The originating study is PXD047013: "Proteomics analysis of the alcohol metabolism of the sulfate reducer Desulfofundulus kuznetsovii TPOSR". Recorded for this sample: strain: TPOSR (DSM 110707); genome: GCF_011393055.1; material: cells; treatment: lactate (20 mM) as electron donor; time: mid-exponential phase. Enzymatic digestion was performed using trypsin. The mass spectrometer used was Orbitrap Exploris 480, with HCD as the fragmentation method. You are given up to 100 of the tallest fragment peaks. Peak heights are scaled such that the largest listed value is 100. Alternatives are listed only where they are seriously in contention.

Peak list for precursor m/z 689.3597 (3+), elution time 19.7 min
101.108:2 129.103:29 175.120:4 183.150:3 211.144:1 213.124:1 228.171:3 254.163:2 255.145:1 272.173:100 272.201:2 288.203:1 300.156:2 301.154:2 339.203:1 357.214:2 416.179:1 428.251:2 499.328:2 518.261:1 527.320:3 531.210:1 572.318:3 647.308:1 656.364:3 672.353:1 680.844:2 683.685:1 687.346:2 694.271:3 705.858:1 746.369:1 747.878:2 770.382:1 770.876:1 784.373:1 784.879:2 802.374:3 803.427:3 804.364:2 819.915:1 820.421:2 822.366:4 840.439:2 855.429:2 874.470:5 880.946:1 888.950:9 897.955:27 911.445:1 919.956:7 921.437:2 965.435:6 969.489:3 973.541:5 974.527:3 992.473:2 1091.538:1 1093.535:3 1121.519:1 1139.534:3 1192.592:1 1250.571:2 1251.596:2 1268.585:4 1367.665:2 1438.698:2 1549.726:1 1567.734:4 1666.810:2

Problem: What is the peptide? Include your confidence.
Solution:
  KVEAVEFAVKYDDGKDPR (confidence 99%)

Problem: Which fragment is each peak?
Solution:
  175.12 y1 +R
  272.17 y2 +P
  572.32 y5 +GKD
  687.35 y6 +D
  802.37 y7 +D
  965.44 y8 +Y
  1093.54 y9 +K
  1192.59 y10 +V
  705.86 y12++ +FA
  770.38 y13++ +E
  819.92 y14++ +V
  855.43 y15++ +A
  919.96 y16++ +E
  969.49 y17++ +V
  228.17 b2 +KV
  357.21 b3 +E
  428.25 b4 +A
  527.32 b5 +V
  656.36 b6 +E
  803.43 b7 +F
  874.47 b8 +A
  973.54 b9 +V
  747.88 b13++
  840.44 b15++ +GK
  897.96 b16++ +D
  254.16 y2-H2O
  255.15 y2-NH3
  911.45 y16-NH3++
  211.14 b2-NH3
  339.20 b3-H2O
  888.95 b16-H2O++
  101.11 a1
  499.33 a5
  683.69 precursor-NH3+++
  300.16 internal-VEA
  301.15 internal-DGK
  416.18 internal-DDGK
  770.88 y13++ 13C
  820.42 y14++ 13C

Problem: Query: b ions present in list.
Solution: b2, b3, b4, b5, b6, b7, b8, b9, b13, b15 and b16.

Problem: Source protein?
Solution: Putative pyruvate, phosphate dikinase regulatory protein (ppsR, A0A6N7IMQ8, Desulfofundulus thermobenzoicus), residues 132 to 149 (not unique: other genes encoding it, 1).

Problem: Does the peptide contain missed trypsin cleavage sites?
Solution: 3, after K1, K10 and K15.

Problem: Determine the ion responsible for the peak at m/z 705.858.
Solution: m/z 705.858 is assigned as y12++, that is, the last 12 residues (FAVKYDDGKDPR), charge 2+.